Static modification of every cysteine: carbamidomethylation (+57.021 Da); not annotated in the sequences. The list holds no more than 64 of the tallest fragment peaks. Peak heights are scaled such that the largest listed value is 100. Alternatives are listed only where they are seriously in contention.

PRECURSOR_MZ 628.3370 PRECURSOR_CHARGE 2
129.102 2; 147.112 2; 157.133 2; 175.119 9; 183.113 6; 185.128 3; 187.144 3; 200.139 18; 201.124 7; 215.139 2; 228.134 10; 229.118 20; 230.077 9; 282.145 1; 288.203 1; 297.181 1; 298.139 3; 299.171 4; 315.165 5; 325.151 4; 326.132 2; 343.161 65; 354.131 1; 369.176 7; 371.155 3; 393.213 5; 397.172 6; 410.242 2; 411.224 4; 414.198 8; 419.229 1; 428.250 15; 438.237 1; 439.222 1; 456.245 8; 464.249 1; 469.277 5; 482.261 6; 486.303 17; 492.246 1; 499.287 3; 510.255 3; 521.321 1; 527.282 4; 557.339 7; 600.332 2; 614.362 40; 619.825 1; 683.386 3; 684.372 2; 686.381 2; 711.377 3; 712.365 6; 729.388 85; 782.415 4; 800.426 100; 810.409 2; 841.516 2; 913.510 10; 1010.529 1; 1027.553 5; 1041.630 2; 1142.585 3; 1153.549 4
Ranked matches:
1) LDNLAN(+0.98)GAPTIR - confident
Modifications: deamidation on N6 | Elemental formula: C53H90N16O19 | Monoisotopic mass: 1254.6568 Da | Explained intensity: 87% | Bond coverage: 10 of 11 | Taxon: Burkholderia thailandensis | Order taken from the database: P9-T10
Identified fragments: int(LA-CO) = 157.133, y1 = 175.119, int(LA) = 185.128, int(TI-CO) = 187.144, int(NL-CO) = 200.139, a2 = 201.124, int(TI) = 215.139, int(NL) = 228.134, b2 = 229.118, int(DN) = 230.077, y2 = 288.203, y6-NH3++ = 299.171, a3 = 315.165, b3-H2O = 325.151, b3-NH3 = 326.132, b3 = 343.161, int(DNLA) = 414.198, a4 = 428.250, b4-H2O = 438.237, b4-NH3 = 439.222, b4 = 456.245, y4-NH3 = 469.277, y4 = 486.303, a5 = 499.287, b5-NH3 = 510.255, b5 = 527.282, y5 = 557.339, y6 = 614.362, precursor-NH3++ = 619.825, y7-H2O = 711.377, y7-NH3 = 712.365, y7 = 729.388, y8-H2O = 782.415, y8 = 800.426, y9 = 913.510, y10-NH3 = 1010.529, y10 = 1027.553, y11 = 1142.585

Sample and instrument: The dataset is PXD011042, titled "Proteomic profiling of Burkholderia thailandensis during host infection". The study covers Homo sapiens and Burkholderia thailandensis. Protease: trypsin. The mass spectrometer was Q Exactive.